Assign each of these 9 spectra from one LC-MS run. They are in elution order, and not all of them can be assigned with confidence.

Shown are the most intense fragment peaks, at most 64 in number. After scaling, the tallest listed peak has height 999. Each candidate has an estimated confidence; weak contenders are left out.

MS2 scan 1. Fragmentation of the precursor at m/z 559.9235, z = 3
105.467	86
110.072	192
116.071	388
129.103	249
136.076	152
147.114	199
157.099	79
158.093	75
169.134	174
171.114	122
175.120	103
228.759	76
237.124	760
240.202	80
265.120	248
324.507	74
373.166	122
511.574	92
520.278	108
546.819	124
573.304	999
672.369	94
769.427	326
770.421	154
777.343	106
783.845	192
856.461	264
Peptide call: none found
Observed mass: 1676.749 Da

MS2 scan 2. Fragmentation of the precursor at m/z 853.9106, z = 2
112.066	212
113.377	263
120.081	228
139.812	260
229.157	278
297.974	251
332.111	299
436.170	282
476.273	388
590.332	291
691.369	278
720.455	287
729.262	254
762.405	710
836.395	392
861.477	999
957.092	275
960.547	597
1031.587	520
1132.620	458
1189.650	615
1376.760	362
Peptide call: no confident match
Observed mass: 1705.807 Da

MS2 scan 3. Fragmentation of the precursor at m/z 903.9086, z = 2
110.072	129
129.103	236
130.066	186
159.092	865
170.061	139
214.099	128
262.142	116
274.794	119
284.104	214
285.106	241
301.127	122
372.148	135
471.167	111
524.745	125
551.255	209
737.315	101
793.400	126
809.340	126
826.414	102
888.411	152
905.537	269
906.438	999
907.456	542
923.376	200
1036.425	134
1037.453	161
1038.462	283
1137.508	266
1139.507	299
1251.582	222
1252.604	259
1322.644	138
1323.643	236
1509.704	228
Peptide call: unassigned
Observed mass: 1805.803 Da

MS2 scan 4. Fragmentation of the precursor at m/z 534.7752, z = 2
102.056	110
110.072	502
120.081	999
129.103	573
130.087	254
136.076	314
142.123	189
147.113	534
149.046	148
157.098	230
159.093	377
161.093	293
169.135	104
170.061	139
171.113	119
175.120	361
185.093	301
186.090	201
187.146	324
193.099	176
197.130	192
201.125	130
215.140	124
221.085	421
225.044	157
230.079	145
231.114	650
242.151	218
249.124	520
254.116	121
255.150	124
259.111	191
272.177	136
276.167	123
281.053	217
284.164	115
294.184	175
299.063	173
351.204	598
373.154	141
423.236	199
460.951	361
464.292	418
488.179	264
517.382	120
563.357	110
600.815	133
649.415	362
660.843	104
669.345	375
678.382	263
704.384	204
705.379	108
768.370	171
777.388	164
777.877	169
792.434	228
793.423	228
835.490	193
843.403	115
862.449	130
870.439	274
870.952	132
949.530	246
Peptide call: EFNDVIGFK
Certainty: 99%
Modified residues: none | Formula: C50H73N11O15 | Observed mass: 1067.536 Da
Explained peaks:
102.056	110	a1+
110.072	502	?
120.081	999	Imm-F
129.103	573	y1-H2O+
130.087	254	y1-NH3+
136.076	314	?
142.123	189	?
147.113	534	y1+
149.046	148	?
157.098	230	?
159.093	377	?
161.093	293	?
169.135	104	?
170.061	139	?
171.113	119	?
175.120	361	?
185.093	301	?
186.090	201	?
187.146	324	?
193.099	176	?
197.130	192	?
201.125	130	?
215.140	124	?
221.085	421	?
225.044	157	?
230.079	145	?
231.114	650	?
242.151	218	?
249.124	520	a2+
254.116	121	?
255.150	124	?
259.111	191	b2-H2O+
272.177	136	?
276.167	123	?
281.053	217	?
284.164	115	?
294.184	175	y2+
299.063	173	?
351.204	598	y3+
373.154	141	b3-H2O+
423.236	199	?
460.951	361	?
464.292	418	y4+
488.179	264	b4-H2O+
517.382	120	?
563.357	110	y5+
600.815	133	?
649.415	362	?
660.843	104	?
669.345	375	?
678.382	263	y6+
704.384	204	?
705.379	108	?
768.370	171	?
777.388	164	?
777.877	169	?
792.434	228	y7+
793.423	228	?
835.490	193	?
843.403	115	?
862.449	130	?
870.439	274	?
870.952	132	?
949.530	246	?

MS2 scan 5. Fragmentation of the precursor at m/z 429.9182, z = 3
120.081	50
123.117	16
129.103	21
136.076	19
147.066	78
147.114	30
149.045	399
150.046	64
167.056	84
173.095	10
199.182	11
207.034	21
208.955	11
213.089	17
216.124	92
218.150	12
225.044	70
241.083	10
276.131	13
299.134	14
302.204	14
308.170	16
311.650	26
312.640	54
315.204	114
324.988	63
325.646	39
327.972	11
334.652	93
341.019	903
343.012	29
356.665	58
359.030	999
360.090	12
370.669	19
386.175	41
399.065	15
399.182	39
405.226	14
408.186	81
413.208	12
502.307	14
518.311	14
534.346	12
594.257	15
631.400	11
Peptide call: none found
Observed mass: 1286.733 Da

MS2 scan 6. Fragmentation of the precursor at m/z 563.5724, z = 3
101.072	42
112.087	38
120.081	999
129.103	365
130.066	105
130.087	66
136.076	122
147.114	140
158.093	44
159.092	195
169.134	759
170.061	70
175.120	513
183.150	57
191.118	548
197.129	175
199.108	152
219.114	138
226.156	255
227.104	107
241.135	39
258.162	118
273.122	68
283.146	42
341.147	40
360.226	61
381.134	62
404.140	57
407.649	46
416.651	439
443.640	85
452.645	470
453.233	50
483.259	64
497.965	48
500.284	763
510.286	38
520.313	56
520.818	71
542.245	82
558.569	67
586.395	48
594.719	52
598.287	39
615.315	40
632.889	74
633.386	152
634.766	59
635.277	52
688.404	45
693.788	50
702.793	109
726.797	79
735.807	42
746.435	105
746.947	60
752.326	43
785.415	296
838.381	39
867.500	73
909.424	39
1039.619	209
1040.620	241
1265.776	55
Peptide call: not identified
Observed mass: 1687.695 Da

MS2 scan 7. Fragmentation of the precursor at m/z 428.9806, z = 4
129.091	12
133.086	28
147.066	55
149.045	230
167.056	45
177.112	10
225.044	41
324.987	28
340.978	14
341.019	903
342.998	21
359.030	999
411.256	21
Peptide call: no reliable match
Observed mass: 1711.893 Da

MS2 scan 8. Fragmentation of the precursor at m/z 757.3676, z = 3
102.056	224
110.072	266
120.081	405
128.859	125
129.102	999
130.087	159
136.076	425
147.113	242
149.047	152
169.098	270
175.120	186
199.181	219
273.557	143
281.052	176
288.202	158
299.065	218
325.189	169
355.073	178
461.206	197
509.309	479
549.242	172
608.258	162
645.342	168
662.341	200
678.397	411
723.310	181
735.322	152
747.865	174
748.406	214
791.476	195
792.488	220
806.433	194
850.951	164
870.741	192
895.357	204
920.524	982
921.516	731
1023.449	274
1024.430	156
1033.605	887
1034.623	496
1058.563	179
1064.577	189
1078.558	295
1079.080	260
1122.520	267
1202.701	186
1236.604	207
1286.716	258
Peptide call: no peptide assigned
Observed mass: 2269.081 Da

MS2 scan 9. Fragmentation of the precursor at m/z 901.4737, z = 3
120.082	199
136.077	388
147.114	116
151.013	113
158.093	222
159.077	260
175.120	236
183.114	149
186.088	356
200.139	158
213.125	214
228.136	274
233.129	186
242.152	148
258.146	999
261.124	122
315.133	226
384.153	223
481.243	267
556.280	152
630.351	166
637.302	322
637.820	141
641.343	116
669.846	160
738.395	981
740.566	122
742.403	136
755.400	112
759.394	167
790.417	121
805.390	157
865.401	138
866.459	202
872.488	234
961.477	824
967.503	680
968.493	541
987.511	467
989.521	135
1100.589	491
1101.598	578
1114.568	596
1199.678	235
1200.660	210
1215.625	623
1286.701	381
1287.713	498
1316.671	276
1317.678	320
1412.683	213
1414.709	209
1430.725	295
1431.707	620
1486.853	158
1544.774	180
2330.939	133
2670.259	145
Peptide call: unassigned
Observed mass: 2701.399 Da

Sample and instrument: Species of origin: Saccharomyces cerevisiae. Recorded for this sample: material: mitochondria; genotype: wild type; method: Orbitrap Exploris 480, DDA positive mode. Proteins were proteolysed with trypsin. Precursor fragmentation: HCD.